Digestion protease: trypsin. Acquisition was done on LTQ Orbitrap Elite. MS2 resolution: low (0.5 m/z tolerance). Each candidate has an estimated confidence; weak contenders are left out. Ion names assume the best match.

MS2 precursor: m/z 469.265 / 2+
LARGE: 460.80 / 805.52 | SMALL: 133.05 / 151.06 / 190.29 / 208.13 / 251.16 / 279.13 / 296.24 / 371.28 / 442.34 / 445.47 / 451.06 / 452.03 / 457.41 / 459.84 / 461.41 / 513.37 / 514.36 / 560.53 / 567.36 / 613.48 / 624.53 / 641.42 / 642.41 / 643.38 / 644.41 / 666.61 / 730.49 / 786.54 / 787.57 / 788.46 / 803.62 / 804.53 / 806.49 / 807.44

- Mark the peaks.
  y_2 208.13 | y_3 371.28 | y_4 442.34 | y_5 513.37 | y_6 642.41 | y_7 805.52 | b_2 296.24 | b_5 567.36 | b_6 730.49 | b_2-NH3 279.13 | p-H2O(2+) 459.84 | y_5 M+1 514.36 | y_6 M+1 643.38 | y_7 M+1 806.49

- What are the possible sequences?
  {"K(+4)YEAAYGK(+4)": "secure, 99%"}